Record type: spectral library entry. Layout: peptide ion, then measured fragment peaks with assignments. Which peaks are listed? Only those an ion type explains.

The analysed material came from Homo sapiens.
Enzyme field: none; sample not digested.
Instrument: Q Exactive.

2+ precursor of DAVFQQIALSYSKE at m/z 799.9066
120.079	15	F immonium
136.076	2	Y immonium
159.076	9	a2
187.071	46	b2
198.123	2	int. SK-H2O
216.134	16	int. SK
219.149	4	int. VF-CO
242.150	2	int. QI
247.144	4	int. VF
257.124	5	int. QQ
258.144	8	a3
286.139	62	b3
313.186	4	int. QIA
338.135	2	int. SYS
345.179	2	y3-H2O
363.187	27	y3
370.211	2	int. QQI
375.204	2	int. VFQ
379.198	3	int. YSK
404.193	13	int. FQQ
433.208	11	b4
466.226	3	int. SYSK
503.264	3	int. VFQQ
517.278	4	int. FQQI
526.252	22	y4
533.269	3	a5
561.266	5	b5
613.283	57	y5
648.833	3	y11-NH3 2+
689.323	11	b6
726.365	37	y6
779.390	4	y7-H2O
797.404	77	y7
802.406	10	b7
855.435	3	b8-H2O
873.447	11	b8
892.470	4	y8-H2O
910.486	55	y8
1021.518	19	y9-NH3
1038.544	62	y9
1148.603	17	y10-H2O
1149.582	22	y10-NH3
1166.607	53	y10
1296.655	7	y11-NH3
1313.673	100	y11
Certainty: confident

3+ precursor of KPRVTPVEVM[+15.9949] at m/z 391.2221
166.053	42	y1
201.123	8	y2-CH4SO
265.121	6	y2
291.691	1	b5 2+
326.174	2	int. PVE
330.167	2	y3-CH4SO
380.744	1	b7-H2O 2+
503.812	2	b9 2+
526.286	2	y5-CH4SO
565.349	2	b5-NH3
582.373	6	b5
650.398	8	int. PRVTPV
661.411	5	b6-H2O
679.425	8	b6
750.495	18	a7
761.464	1	b7-NH3
778.490	28	b7
879.537	7	a8
889.524	10	b8-H2O
890.509	9	b8-NH3
907.535	100	b8
979.554	85	y9-CH4SO
Certainty: confident